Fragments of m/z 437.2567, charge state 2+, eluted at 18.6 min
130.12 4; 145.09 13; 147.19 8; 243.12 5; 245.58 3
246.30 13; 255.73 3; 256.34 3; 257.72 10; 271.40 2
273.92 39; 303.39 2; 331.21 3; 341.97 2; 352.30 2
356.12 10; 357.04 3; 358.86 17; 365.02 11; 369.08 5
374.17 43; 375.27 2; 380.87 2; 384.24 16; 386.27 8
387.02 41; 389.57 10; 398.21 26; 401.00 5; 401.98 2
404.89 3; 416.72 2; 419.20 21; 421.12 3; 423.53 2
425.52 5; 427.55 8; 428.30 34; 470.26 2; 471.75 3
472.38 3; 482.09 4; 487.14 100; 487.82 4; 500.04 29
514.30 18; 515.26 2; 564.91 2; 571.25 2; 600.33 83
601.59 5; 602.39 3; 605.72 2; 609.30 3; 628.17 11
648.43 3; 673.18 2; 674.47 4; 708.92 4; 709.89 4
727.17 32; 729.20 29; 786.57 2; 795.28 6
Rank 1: SGEIIQVK (almost certain)
Modifications: none
Calculated mass: 872.4967 Da
Precursor mass error: +2.4 ppm
Intensity explained: 64%
Cleavages seen: 6 of 7
Protein match: P-type Ca(2+) transporter (C8U37_10563, A0A2T5IMW7)
Taxon: Trichococcus patagoniensis
Precursor neutral mass: 872.499 Da
Residues the ladder does not order: S1-G2
Interpreted peaks:
* 145.09 = b_2
* 273.92 = b_3
* 356.12 = y_3-H2O or y_6-H2O 2+
* 365.02 = y_6 2+
* 369.08 = b_4-H2O
* 374.17 = y_3
* 375.27 = y_3 isotope
* 387.02 = b_4
* 428.30 = prec-H2O 2+
* 482.09 = b_5-H2O
* 487.14 = y_4
* 500.04 = b_5
* 600.33 = y_5
* 628.17 = b_6
* 727.17 = b_7
* 729.20 = y_6

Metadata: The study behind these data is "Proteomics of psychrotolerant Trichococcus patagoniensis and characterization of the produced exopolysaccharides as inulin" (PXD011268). The specimen is from Trichococcus patagoniensis. Sample conditions: strain: DSM 18806T; material: cells; treatment: growth at 0 °C; extract: French press lysate, in-gel tryptic digest; fraction: gel slice b. Proteolysis was carried out with trypsin. Fragmentation by CID; spectra measured on LTQ Orbitrap. Expect fragment mass errors of up to 0.5 m/z.